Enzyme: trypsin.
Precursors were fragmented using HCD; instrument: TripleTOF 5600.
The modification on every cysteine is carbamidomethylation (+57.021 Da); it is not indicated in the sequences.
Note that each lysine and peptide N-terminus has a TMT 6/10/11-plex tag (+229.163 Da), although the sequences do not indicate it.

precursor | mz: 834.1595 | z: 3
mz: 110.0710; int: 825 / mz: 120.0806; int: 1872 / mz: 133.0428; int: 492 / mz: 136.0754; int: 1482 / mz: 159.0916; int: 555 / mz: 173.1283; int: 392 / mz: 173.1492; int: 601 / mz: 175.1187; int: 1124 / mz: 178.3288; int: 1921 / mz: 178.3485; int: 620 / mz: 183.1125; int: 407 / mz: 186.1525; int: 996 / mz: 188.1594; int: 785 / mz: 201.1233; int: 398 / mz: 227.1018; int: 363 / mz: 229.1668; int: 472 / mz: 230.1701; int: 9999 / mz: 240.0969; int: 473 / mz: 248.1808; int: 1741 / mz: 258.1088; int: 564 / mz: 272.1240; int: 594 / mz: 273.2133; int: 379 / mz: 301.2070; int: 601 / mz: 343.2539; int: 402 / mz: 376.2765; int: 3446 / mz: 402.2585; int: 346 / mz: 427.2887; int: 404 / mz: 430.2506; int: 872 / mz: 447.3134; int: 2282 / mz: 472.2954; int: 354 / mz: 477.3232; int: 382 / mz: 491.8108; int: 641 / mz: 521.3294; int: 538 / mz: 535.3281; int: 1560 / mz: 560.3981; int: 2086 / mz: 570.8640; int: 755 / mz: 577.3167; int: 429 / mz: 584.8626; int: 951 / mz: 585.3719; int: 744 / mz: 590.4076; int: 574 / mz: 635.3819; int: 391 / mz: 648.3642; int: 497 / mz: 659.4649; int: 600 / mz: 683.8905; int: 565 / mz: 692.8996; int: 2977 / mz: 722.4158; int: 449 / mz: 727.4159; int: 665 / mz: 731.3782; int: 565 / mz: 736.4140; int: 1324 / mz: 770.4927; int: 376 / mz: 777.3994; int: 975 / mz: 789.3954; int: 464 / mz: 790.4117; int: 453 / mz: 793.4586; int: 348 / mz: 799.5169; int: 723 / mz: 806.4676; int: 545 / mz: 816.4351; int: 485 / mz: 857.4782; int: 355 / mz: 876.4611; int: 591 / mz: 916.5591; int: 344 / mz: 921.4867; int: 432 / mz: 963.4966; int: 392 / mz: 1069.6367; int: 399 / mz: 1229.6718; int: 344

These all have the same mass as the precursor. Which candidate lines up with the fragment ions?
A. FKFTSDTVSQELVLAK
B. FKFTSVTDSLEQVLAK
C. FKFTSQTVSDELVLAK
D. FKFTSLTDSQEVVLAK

B (FKFTSVTDSLEQVLAK). For the b and y ions, the match counts are 9 for A, 13 for B, 7 for C and 7 for D.

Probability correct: 0.99
Annotation:
mz,ion
120.0806,imm. F
230.1701,tag ion
376.2765,y1
447.3134,y2
491.8108,b4++
535.3281,b5++
560.3981,y3
584.8626,b6++
635.3819,b7++
659.4649,y4
683.8905,b8-H2O++
692.8996,b8++
727.4159,b9-H2O++
736.4140,b9++
770.4927,y5-NH3
857.4782,b11++
916.5591,y6
1069.6367,b5